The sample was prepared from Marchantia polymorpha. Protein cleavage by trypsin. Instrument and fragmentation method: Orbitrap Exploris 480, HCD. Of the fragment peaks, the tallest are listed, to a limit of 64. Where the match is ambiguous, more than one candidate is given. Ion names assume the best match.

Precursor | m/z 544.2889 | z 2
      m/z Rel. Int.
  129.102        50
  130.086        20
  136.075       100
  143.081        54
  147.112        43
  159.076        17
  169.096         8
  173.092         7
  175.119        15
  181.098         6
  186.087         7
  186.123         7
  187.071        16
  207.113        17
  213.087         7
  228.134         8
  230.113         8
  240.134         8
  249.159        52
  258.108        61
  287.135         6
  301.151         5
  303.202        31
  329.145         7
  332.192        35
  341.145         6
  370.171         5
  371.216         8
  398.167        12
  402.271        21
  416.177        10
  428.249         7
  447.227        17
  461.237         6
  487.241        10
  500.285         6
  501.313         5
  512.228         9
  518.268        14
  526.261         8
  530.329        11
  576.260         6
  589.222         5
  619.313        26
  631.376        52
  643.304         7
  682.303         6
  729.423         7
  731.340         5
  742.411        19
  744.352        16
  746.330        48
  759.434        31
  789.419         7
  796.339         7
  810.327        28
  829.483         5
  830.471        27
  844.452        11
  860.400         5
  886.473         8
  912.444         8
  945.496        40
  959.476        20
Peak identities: 147.112 [y1 +K], 303.202 [y3 +GV], 402.271 [y4 +V], 530.329 [y5 +Q], 631.376 [y6 +T], 759.434 [y7 +Q], 830.471 [y8 +A], 945.496 [y9 +D], 143.081 [b2 +AA], 258.108 [b3 +D], 329.145 [b4 +A], 129.102 [y1-H2O], 130.086 [y1-NH3], 742.411 [y7-NH3], 371.216 [y7-H2O(2+)], 230.113 [a3], 301.151 [a4], 416.177 [int. DAQT]
Match: AADAQTQVGVK
Confidence: high
Alternatives: none in contention
PTMs: none
Calculated mass: 1086.5669 Da
Bonds covered: 8 of 10
Precursor neutral mass: 1086.563 Da
Order not fixed by the main ion series: G9-V10